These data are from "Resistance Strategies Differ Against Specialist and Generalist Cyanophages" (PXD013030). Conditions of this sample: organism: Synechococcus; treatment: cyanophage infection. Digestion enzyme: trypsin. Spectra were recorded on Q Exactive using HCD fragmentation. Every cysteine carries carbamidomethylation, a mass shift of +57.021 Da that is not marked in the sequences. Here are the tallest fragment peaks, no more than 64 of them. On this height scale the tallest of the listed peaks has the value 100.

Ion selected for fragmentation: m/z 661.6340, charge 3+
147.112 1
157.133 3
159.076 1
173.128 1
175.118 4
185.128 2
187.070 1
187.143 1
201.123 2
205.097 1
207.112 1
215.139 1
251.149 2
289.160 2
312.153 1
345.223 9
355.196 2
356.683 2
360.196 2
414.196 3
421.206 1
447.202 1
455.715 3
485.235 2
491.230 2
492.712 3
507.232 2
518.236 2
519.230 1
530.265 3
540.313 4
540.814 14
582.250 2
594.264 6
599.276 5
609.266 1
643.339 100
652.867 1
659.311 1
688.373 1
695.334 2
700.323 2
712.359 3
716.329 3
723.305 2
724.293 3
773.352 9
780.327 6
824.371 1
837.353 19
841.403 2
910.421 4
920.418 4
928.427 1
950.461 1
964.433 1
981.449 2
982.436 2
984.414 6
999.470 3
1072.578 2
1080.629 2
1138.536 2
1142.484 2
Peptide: PSTQANLESAFGGESM(ox)ANR
How sure: confident, 99%
Error: +0.1 ppm
Bond coverage: 15 of 18
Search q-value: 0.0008
Neutral mass: 1981.880 Da
Fragment annotation:
- 837.353: y8
- 773.352: y8-CH4SO
- 780.327: y7
- 984.414: y9
- 594.264: y5
- 599.276: b6
- 175.118: y1
- 910.421: b9-H2O
- 920.418: y9-CH4SO
- 999.470: b10
- 712.359: b7
- 716.329: y7-CH4SO
- 492.712: y9(2+)
- 414.196: b4
- 530.265: y5-CH4SO
- 485.235: b5
- 582.250: b6-NH3
- 723.305: y6
- 360.196: y3
- 841.403: b8
- 507.232: y4
- 695.334: b7-NH3
- 289.160: y2
- 982.436: b10-NH3
- 1142.484: y11
- 928.427: b9
- 824.371: b8-NH3
- 659.311: y6-CH4SO